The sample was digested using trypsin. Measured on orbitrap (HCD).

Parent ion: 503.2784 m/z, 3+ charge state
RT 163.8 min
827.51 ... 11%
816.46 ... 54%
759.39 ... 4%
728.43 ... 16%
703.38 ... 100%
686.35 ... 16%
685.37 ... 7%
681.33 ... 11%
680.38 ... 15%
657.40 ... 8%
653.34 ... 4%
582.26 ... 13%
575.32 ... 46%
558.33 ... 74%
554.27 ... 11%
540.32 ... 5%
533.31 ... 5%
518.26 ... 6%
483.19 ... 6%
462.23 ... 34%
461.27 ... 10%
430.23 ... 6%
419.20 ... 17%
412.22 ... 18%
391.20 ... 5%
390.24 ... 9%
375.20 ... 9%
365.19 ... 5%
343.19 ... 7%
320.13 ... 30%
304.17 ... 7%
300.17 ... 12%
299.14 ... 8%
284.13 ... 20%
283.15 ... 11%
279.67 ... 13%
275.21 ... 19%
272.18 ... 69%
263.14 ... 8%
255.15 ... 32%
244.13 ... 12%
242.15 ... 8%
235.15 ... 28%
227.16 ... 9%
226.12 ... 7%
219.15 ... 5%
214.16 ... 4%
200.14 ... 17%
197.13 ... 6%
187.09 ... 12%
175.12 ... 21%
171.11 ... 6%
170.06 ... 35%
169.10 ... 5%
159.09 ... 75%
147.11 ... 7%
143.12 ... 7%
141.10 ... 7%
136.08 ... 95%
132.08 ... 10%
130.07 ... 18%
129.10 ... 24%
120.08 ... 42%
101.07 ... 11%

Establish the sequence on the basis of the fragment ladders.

With a charge of 3+, the precursor at m/z 503.2784 amounts to 1506.813 Da as a neutral molecule.

y ladder, starting at 19.018 for water plus a proton, read from the C-terminus:
y1 147.11: +128.09 = K
y2 275.21: +128.10 = K
y3 390.24: +115.03 = D
y4 461.27: +71.03 = A
y5 558.33: +97.06 = P
y6 657.40: +99.07 = V
y7 728.43: +71.03 = A
y8 827.51: +99.08 = V
Interval from the last y ion to the full peptide (MH+): 680.31 = an open gap

Reading from the N-terminal end, the b series starts at a proton (1.007):
b2 263.14: +262.13 = maybe V + Y; order not shown
b 582.26: +319.12 = an open gap
b 681.33: +99.07 = V

From these steps alone: <262.13><319.12>VVAVPADKK.

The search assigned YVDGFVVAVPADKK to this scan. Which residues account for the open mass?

Gap 262.13 -> YV (262.132)
Gap 319.12 -> DGF (319.117)
The whole peptide comes to 1506.808 Da, against 1506.813 measured.

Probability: 0.99
Interpreted peaks: 147.11: y1, 275.21: y2, 390.24: y3, 461.27: y4, 558.33: y5, 279.67: y5++, 657.40: y6, 728.43: y7, 827.51: y8, 263.14: b2, 582.26: b5, 681.33: b6, 129.10: y1-H2O, 540.32: y5-H2O, 235.15: a2, 554.27: a5, 653.34: a6, 284.13: int. PAD, 304.17: int. GFV, 320.13: int. DGF, 412.22: int. PADK, 419.20: int. VDGF, 120.08: immonium F, 136.08: immonium Y